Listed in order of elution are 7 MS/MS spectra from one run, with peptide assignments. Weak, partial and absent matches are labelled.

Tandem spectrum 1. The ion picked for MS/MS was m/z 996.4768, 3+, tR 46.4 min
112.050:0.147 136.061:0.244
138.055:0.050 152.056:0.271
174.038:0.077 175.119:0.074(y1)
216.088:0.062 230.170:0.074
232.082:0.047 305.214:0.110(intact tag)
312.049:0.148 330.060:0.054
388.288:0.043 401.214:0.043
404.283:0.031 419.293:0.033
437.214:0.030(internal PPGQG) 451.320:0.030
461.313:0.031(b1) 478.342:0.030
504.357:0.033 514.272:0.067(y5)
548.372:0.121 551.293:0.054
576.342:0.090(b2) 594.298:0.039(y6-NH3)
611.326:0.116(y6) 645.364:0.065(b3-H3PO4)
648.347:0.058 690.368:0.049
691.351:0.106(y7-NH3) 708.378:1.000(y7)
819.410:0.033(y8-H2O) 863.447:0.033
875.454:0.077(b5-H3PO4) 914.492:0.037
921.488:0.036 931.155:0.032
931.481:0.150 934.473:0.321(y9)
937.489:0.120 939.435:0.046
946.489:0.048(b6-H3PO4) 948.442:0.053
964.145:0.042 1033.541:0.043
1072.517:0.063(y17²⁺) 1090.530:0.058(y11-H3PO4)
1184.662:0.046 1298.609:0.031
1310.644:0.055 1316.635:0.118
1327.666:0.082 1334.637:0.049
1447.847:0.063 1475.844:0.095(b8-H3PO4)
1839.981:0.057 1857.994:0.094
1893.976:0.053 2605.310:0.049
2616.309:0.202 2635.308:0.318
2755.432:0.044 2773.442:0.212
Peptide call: (tmtpro)-RDS(ph)TEAPK(tmtpro)PESS(ph)PEPPPGQGR 0.70; (tmtpro)-RDST(ph)EAPK(tmtpro)PESS(ph)PEPPPGQGR 0.15; (tmtpro)-RDS(ph)TEAPK(tmtpro)PES(ph)SPEPPPGQGR 0.10
These differ only in where the modification sits.
Neutral mass: 2986.409 Da

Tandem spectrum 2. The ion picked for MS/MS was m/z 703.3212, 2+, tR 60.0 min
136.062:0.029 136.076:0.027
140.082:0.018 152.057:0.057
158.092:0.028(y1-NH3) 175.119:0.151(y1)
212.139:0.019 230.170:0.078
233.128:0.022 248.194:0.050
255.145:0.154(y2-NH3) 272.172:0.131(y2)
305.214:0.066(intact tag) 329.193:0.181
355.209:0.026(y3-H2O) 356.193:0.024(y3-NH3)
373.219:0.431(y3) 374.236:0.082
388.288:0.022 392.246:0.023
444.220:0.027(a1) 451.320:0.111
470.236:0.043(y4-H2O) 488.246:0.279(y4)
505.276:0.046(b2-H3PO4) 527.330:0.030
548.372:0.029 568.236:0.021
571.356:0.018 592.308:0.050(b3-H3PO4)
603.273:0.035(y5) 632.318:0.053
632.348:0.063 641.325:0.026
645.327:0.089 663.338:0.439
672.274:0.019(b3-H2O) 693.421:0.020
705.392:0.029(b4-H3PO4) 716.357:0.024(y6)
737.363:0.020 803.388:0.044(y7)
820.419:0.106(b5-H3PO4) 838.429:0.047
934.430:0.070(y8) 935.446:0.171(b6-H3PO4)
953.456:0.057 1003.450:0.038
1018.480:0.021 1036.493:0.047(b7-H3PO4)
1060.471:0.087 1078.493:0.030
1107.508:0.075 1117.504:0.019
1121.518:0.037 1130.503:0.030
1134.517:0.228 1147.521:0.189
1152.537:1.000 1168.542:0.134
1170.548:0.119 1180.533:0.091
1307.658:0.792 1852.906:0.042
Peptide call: (tmtpro)-S(ph)MSIDDTPR 0.99
Calculated monoisotopic mass: 1404.6281 Da
Neutral mass: 1404.628 Da

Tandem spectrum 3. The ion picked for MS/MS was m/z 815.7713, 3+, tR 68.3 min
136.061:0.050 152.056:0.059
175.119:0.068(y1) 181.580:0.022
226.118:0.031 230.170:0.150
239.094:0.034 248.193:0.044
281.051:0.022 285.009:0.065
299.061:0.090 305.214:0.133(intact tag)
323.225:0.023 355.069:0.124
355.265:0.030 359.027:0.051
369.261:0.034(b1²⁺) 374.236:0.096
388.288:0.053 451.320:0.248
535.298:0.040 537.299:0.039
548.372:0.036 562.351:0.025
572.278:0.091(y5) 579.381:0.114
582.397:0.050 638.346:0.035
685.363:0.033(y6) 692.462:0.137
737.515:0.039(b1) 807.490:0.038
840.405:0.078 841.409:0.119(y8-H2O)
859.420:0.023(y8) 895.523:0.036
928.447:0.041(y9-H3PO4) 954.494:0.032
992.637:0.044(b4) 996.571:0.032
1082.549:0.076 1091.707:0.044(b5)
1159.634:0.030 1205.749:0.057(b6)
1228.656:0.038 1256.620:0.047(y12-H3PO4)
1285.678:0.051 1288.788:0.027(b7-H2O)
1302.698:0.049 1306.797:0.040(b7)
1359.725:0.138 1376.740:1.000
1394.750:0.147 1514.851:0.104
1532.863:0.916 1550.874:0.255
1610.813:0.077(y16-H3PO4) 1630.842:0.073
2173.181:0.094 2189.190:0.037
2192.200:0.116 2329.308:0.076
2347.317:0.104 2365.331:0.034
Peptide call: (tmtpro)-K(tmtpro)PSAVNTLS(ph)SSLPQGDR 0.60; (tmtpro)-K(tmtpro)PSAVNTLSS(ph)SLPQGDR 0.15; (tmtpro)-K(tmtpro)PSAVNTLSSS(ph)LPQGDR 0.15
These differ only in where the modification sits.
Neutral mass: 2444.292 Da

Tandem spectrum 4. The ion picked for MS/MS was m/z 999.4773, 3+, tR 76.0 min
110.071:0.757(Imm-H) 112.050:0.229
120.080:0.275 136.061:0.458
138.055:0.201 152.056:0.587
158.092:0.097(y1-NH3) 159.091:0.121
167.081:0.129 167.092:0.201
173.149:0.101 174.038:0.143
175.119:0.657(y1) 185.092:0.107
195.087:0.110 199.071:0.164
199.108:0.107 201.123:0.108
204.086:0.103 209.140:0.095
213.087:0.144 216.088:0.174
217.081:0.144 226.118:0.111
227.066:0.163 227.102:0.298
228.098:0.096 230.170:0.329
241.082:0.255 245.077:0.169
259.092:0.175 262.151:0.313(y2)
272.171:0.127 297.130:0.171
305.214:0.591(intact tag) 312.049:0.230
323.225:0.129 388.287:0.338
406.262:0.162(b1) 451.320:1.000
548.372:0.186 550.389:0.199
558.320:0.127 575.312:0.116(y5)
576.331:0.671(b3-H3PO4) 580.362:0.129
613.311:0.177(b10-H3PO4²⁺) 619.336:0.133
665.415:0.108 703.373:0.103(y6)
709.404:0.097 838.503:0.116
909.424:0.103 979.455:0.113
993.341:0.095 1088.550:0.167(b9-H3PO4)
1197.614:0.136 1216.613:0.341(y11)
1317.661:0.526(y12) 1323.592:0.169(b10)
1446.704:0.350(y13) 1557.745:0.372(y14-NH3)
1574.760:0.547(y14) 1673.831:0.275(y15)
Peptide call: (tmtpro)-TTS(ph)PATDAGHVQETSEPSLQALESR 0.85; (tmtpro)-TT(ph)SPATDAGHVQETSEPSLQALESR 0.10
These differ only in where the modification sits.
Calculated monoisotopic mass: 2995.4096 Da
Neutral mass: 2995.410 Da

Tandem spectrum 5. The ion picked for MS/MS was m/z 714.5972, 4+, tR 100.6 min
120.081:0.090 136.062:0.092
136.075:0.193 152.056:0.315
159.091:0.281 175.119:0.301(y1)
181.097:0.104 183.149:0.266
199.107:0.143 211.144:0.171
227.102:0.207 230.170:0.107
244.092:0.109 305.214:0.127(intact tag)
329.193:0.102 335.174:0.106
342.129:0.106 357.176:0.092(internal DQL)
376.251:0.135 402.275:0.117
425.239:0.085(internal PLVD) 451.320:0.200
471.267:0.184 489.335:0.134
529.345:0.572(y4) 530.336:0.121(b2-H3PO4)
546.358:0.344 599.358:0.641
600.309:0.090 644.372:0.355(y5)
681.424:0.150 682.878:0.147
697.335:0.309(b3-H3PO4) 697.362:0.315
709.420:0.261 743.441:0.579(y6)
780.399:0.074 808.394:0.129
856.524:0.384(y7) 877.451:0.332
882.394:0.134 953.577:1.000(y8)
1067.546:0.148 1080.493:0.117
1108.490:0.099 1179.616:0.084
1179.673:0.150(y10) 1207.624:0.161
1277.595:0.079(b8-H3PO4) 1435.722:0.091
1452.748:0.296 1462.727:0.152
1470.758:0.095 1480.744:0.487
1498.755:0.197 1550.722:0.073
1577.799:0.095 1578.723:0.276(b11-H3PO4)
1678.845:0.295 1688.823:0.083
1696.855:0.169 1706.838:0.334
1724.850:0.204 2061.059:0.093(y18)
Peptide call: (tmtpro)-S(ph)RS(ph)PPDRDATEPEPLVDQLIR 0.98
Calculated monoisotopic mass: 2854.3588 Da
Neutral mass: 2854.360 Da

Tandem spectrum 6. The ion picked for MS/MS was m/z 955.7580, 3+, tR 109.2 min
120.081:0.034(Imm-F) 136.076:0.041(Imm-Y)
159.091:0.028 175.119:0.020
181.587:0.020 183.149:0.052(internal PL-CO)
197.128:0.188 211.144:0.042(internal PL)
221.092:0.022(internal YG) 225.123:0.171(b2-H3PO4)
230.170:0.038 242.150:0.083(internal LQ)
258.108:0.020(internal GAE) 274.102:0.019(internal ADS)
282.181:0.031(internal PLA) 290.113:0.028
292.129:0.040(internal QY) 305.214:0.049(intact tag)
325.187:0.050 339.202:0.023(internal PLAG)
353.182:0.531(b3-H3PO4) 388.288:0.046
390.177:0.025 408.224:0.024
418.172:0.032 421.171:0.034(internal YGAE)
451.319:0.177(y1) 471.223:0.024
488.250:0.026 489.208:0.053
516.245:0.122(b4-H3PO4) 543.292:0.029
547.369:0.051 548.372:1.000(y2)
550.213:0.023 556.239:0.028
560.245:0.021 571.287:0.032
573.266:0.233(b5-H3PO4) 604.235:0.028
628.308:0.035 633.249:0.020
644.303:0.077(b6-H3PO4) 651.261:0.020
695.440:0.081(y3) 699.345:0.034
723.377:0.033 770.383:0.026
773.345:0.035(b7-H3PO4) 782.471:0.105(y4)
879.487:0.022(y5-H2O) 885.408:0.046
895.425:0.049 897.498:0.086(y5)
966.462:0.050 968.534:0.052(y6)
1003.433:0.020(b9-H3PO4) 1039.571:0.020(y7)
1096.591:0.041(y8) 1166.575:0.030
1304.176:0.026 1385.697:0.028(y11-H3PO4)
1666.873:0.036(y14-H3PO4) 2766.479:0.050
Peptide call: (ac)-S(ph)LQYGAEETPLAGS(ph)YGAADSFPK(tmtpro) 0.95
Calculated monoisotopic mass: 2864.2519 Da
Neutral mass: 2864.252 Da

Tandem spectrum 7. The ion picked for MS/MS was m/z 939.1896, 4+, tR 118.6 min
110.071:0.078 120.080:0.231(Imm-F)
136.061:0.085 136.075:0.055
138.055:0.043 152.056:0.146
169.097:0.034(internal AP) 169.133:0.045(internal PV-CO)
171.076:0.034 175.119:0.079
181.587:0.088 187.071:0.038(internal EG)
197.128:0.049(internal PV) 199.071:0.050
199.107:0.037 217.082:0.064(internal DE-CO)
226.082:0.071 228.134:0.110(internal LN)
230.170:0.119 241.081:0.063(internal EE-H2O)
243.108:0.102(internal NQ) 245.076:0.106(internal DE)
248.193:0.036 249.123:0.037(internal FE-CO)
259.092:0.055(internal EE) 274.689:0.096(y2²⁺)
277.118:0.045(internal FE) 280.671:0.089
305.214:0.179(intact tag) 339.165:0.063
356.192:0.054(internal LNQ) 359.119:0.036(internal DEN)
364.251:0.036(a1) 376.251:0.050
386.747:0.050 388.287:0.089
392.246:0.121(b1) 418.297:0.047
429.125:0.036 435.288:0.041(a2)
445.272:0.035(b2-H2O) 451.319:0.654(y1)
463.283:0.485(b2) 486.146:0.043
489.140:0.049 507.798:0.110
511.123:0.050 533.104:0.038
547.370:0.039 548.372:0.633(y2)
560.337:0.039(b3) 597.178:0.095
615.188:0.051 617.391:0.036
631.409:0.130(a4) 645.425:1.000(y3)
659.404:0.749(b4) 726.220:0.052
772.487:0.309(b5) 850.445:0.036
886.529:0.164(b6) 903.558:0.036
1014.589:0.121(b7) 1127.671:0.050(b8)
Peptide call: (tmtpro)-SAPVLNQIFEEGES(ph)DDEFDMDENLPPK(tmtpro) 0.90
Calculated monoisotopic mass: 3752.7302 Da
Neutral mass: 3752.729 Da

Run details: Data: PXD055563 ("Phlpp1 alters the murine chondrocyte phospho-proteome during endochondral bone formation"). Material from Mus musculus was analysed. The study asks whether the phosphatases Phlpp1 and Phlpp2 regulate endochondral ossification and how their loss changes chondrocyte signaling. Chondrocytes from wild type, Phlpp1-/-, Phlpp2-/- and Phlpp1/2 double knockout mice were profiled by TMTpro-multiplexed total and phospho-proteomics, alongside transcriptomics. Sample conditions: material: chondrocytes; extract: phosphopeptide enriched (Fe-NTA); fraction: 06. Peptides were produced with trypsin as the protease. The data come from Orbitrap Fusion Lumos.